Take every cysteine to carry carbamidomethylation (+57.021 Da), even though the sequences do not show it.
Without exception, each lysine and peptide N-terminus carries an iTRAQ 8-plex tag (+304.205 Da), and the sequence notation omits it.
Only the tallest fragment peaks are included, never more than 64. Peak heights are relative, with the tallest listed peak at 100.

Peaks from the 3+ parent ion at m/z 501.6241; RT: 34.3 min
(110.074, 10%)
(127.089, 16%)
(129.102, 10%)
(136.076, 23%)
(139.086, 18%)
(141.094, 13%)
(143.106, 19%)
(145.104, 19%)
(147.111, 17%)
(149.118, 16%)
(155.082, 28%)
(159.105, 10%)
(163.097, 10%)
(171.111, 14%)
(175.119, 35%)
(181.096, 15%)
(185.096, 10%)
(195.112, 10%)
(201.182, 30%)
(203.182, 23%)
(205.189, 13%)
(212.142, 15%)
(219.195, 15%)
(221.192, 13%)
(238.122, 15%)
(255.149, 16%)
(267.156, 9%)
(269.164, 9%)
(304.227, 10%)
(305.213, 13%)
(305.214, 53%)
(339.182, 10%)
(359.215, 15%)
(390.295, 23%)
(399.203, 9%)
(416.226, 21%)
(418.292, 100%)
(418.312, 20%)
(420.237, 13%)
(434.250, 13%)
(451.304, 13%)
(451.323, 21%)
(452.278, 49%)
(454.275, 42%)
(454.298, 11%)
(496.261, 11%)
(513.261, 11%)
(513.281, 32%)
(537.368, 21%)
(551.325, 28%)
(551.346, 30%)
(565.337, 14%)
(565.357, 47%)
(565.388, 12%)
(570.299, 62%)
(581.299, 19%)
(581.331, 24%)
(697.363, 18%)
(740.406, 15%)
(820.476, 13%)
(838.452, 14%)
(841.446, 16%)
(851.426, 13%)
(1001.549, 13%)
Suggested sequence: IFPTGLGPGPSR, probability 99%
Modifications: only the fixed ones
Formula: C62[13C]7H111N18[15N]O18
Precursor mass error: -3.7 ppm
Share of listed intensity explained: 32%
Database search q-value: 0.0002
Protein's organism: Felis catus
Residues the ladder does not order: G9-S11
Fragment assignments: 175.119 y1, 305.213 whole tag, 390.295 a1, 399.203 y4-NH3, 416.226 y4, 418.292 b1, 496.261 y5-NH3, 513.281 y5, 537.368 a2, 565.357 b2, 570.299 y6, 740.406 y8, 820.476 b5, 841.446 y9

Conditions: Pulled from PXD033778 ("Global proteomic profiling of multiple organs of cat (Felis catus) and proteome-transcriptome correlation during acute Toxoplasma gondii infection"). The sample was obtained from Felis catus. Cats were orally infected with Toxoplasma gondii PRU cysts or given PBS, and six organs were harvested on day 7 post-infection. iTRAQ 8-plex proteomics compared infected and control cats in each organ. Peptides were generated by digestion with trypsin. Source instrument: TripleTOF 5600.